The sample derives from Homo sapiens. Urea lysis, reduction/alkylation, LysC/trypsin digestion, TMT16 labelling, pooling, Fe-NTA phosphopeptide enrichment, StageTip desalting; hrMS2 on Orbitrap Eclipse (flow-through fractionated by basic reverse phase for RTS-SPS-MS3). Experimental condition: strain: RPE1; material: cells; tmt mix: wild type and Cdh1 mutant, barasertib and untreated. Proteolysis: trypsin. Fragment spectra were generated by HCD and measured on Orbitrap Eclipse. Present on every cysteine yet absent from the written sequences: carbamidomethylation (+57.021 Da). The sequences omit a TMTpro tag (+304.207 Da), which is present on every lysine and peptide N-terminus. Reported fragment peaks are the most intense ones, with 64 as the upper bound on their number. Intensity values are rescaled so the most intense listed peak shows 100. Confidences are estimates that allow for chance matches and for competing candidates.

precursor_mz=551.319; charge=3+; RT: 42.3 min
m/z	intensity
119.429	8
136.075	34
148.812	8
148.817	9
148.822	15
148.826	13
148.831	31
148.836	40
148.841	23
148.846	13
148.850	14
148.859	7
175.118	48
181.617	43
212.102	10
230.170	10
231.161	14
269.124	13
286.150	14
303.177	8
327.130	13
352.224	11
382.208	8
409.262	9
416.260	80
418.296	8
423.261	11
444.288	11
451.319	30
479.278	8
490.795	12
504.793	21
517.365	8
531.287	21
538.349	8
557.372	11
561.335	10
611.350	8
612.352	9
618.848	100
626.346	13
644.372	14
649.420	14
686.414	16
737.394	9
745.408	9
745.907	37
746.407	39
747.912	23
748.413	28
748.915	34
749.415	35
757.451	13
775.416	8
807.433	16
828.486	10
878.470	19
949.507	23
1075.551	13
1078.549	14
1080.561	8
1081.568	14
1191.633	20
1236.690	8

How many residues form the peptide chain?
11 residues in total.

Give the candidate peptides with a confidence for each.
RLEAAYLDLQR [0.99]

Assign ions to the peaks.
  175.118 y1
  303.177 y2
  416.260 y3
  531.287 y4
  644.372 y5
  807.433 y6
  878.470 y7
  949.507 y8
  1078.549 y9
  1191.633 y10
  231.161 b1++
  352.224 b3++
  423.261 b5++
  504.793 b6++
  561.335 b7++
  1236.690 b8
  618.848 b8++
  286.150 y2-NH3
  557.372 b2-NH3
  686.414 b3-NH3
  757.451 b4-NH3
  828.486 b5-NH3
  136.075 immonium Y

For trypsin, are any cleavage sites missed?
1; cleavage was missed after R1.

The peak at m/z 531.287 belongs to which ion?
Identity of m/z 531.287: y4 - the last 4 residues (DLQR), charge 1+.